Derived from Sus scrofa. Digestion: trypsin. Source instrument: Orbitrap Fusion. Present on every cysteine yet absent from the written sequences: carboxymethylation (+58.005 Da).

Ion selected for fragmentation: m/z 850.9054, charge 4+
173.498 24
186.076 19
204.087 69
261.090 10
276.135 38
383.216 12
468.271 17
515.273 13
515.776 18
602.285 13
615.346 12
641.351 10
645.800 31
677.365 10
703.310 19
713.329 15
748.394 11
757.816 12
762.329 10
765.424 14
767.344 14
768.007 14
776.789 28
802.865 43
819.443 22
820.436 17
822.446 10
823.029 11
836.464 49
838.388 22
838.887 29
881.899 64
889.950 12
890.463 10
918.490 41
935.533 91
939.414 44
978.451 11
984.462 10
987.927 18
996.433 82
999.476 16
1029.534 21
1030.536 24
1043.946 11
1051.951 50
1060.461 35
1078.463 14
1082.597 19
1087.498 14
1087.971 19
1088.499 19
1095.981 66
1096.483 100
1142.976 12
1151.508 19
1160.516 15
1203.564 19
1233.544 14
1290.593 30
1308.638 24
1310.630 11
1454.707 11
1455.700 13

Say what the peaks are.
m/z 276.135: internal FQ
m/z 383.216: y3+
m/z 602.285: y10++
m/z 645.800: y11++
m/z 677.365: b7-NH3+
m/z 703.310: y12++
m/z 713.329: y6+
m/z 748.394: b8-NH3+
m/z 765.424: b8+
m/z 767.344: y13++
m/z 802.865: y14++
m/z 819.443: b9-NH3+
m/z 836.464: b9+
m/z 838.388: y15++
m/z 838.887: y15++ iso1
m/z 881.899: y16++
m/z 935.533: b10+
m/z 939.414: y17++
m/z 978.451: y8+
m/z 987.927: y18-NH3++
m/z 996.433: y18++
m/z 1051.951: y19-NH3++
m/z 1060.461: y19++
m/z 1082.597: b11+
m/z 1088.499: y9-H2O+
m/z 1095.981: y20++
m/z 1096.483: y20++ iso1
m/z 1203.564: y10+
m/z 1233.544: y22++
m/z 1290.593: y11+

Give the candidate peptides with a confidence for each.
LLGPQNAAAVFQAQNDSAAQDSPQQHNSEHAR [99%]

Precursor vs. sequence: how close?
The error is -0.5 ppm, given a calculated m/z of 850.9058.

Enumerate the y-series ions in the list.
y3, y6, y8, y10, y11, y12, y13, y14, y15, y16, y17, y18, y19, y20 and y22.

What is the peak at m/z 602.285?
You are looking at y10++ at m/z 602.285, which corresponds to the last 10 residues (PQQHNSEHAR), charge 2+.